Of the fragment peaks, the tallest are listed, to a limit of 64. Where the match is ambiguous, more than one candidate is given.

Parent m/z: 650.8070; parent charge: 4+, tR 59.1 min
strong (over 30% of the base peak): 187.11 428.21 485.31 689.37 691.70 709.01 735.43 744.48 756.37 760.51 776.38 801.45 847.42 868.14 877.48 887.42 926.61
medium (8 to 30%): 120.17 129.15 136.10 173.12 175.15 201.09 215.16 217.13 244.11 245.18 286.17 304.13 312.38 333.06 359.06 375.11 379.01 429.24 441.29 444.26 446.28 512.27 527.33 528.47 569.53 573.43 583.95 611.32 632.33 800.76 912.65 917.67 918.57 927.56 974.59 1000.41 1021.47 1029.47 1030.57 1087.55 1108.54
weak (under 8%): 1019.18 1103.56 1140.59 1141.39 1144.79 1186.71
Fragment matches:
136.10 imm Y
175.15 y1
217.13 b2
286.17 y2-H2O
304.13 y2
379.01 y6++
441.29 y3
444.26 y7++ or b11+++
512.27 y4
583.95 b10++
709.01 b12++
735.43 b13-H2O++
744.48 b13++
756.37 y6
800.76 b14++
801.45 b7
887.42 y7
1000.41 y8
1029.47 b9
1030.57 b9 isotope
Candidate: ESLREADLDHYSAIIMDEAHER
Confidence: 99%
Could also be: none found
Modified residues: none
Elemental formula: C109H170N32O40S
Monoisotopic mass: 2599.1973 Da
Precursor error: +0.6 ppm
Share of listed intensity explained: 34%
Bond coverage: 13 of 21
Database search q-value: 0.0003
Source protein: Pre-mRNA-splicing factor ATP-dependent RNA helicase PRP16 (DHX38, Q92620)

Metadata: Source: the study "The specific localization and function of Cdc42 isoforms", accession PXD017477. Sample origin: Homo sapiens. Digestion of the proteins employed trypsin. Instrument: Orbitrap Fusion (fragmentation by HCD). Low-resolution MS/MS; allow 0.5 m/z on fragment masses.